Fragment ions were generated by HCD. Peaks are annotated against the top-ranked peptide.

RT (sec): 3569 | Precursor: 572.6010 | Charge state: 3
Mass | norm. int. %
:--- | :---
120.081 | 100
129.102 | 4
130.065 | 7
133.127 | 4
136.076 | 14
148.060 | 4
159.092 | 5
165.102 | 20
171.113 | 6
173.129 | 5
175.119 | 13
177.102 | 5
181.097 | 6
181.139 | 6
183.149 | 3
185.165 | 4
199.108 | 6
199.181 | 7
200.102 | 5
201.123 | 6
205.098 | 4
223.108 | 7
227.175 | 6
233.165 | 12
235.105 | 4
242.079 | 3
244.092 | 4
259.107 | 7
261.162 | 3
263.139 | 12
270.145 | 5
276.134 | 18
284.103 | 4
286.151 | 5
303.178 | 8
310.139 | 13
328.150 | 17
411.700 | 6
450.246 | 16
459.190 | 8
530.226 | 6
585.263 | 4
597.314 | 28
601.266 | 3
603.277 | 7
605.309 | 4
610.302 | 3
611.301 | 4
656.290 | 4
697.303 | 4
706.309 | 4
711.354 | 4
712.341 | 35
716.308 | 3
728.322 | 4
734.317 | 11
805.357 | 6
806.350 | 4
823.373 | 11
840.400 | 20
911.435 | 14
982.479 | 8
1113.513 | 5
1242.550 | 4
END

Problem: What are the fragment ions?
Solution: {"120.081": "imm F", "171.113": "internal-PT-CO", "175.119": "y1", "181.097": "internal-PT-H2O", "199.108": "internal-PT", "200.102": "internal-AQ", "244.092": "internal-QD", "259.107": "b2-NH3", "276.134": "b2", "286.151": "y2-NH3", "303.178": "y2", "310.139": "internal-PTE-H2O", "328.150": "internal-PTE", "411.700": "y6-H2O++", "450.246": "y3", "459.190": "internal-PTEM", "530.226": "internal-PTEMA", "585.263": "b5-H2O", "597.314": "y4", "601.266": "internal-PTEMAA", "603.277": "b5", "712.341": "y5", "716.308": "b6-H2O", "734.317": "b6", "805.357": "b7", "823.373": "y6-NH3", "840.400": "y6", "911.435": "y7", "982.479": "y8", "1113.513": "y9", "1242.550": "y10"}

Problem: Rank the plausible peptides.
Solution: FQPTEMAAQDFFQR, probability 99%

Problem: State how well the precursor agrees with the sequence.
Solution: From the calculated m/z, 572.5997, an error of +2.2 ppm follows.

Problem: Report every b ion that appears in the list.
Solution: b2, b5, b6 and b7.

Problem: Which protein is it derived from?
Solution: AP-2 complex subunit alpha-1 (AP2A1, O95782), residues 865 to 878.